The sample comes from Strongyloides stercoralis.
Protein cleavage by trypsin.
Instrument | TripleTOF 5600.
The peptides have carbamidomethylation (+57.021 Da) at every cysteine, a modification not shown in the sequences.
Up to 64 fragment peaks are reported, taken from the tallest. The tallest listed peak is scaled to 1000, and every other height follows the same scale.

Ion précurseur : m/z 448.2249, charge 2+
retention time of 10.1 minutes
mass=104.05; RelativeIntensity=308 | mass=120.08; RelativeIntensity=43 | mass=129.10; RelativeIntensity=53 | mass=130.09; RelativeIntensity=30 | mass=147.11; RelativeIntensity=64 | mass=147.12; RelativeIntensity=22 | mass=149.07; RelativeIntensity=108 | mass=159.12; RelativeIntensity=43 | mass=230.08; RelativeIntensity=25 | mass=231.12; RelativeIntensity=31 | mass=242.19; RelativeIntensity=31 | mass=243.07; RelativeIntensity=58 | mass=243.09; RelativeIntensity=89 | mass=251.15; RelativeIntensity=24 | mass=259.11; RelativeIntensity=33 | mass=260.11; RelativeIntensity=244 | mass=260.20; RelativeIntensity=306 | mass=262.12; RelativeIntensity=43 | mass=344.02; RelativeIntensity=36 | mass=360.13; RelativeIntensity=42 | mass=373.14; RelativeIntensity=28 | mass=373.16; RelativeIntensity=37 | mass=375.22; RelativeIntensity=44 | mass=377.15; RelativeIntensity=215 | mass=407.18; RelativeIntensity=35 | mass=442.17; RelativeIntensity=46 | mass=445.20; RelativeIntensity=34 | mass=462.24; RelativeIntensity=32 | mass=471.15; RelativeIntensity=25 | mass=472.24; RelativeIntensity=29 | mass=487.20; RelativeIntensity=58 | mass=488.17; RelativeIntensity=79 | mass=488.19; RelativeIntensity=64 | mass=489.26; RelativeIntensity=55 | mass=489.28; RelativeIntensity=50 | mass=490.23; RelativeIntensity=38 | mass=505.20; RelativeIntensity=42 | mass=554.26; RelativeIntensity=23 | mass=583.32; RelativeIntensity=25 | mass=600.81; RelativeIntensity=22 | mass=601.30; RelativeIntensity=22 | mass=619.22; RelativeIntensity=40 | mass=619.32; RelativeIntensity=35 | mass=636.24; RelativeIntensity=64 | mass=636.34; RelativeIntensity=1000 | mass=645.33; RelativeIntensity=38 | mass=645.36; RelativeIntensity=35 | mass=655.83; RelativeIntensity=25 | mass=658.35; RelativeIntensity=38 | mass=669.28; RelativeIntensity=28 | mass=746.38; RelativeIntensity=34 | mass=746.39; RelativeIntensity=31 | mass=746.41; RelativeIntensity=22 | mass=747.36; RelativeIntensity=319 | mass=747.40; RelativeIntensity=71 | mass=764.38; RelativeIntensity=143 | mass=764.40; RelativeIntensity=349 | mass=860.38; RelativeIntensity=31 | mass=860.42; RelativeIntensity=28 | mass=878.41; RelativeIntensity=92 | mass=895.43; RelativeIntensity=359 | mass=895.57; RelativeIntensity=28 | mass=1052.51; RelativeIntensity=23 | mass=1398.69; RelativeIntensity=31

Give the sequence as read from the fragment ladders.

Since the precursor at m/z 448.2249 has charge 2+, its neutral mass is 894.435 Da.

The y series goes from the C-terminus, and its starting value is water plus a proton (19.018):
y1 147.11: +128.09 = K
y2 260.20: +113.09 = L/I
y3 375.22: +115.02 = D
y4 489.26: +114.04 = N
y5 636.34: +147.08 = F
y6 764.40: +128.06 = Q
Last y ion to whole peptide (MH+): 131.04 = M

The b ladder begins at 1.007 (a proton) and is read from the N-terminus:
b2 260.11: +259.10 = a gap that fits C(+57.02) + V, or M + Q (order open)
b3 407.18: +147.07 = F
b5 636.24: +229.06 = a gap that fits D + N (order open)
How far from the last b ion to MH+ minus water? 241.19 = a gap that fits K + L/I (order open)

The matched peptide is MQFNDIK, calculated mass 894.427 Da. The mass differences alone cannot distinguish L from I.

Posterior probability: 0.99
Ions assigned:
147.11: y1
260.20: y2
375.22: y3
489.26: y4
636.34: y5
764.40: y6
260.11: b2
407.18: b3
636.24: b5
129.10: y1-H2O
130.09: y1-NH3
472.24: y4-NH3
619.32: y5-NH3
746.38: y6-H2O
747.36: y6-NH3
619.22: b5-NH3
895.43: prec
230.08: int(ND)
377.15: int(FND)
490.23: int(FNDI)
505.20: int(QFND)
104.05: Imm-M
120.08: Imm-F